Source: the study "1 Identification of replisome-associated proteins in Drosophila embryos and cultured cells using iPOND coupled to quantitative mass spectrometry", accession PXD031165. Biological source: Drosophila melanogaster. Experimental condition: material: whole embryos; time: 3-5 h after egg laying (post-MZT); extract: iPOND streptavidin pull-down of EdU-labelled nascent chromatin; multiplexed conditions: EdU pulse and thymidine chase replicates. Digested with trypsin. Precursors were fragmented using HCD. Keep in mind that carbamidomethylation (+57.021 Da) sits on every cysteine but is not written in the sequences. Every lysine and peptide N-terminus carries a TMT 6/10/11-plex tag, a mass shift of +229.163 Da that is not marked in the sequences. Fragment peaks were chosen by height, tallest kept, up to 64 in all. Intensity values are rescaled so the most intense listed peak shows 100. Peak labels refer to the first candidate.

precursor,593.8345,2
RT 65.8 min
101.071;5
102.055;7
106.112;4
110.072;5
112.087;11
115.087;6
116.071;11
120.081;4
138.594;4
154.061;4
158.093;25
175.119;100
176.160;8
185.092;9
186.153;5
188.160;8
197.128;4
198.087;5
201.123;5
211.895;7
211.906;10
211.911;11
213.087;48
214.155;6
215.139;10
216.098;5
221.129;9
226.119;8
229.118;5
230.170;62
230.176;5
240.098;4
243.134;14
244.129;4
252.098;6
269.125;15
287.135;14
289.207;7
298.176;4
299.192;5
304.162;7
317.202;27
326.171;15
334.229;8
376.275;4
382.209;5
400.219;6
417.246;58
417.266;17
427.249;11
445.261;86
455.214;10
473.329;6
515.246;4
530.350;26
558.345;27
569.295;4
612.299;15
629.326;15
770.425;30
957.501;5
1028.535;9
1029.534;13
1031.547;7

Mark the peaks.
175.119 y1 +R, 304.162 y2 +E, 417.246 y3 +L, 629.326 y5 +PD, 317.202 b1 +S, 445.261 b2 +Q, 558.345 b3 +I, 770.425 b5 +PD, 158.093 y1-17, 287.135 y2-17, 400.219 y3-17, 515.246 y4-17, 612.299 y5-17, 427.249 b2-18, 289.207 a1, 417.266 a2, 530.350 a3, 185.092 internal-PD-28, 201.123 internal-DL-28, 213.087 internal-PD, 215.139 internal-LE-28, 229.118 internal-DL, 243.134 internal-LE, 326.171 internal-IPD, 455.214 internal-PDLE, 101.071 Imm-Q, 102.055 Imm-E, 112.087 Imm-R-17, 230.170 whole tag

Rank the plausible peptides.
1. SQIPDLER, probability 99%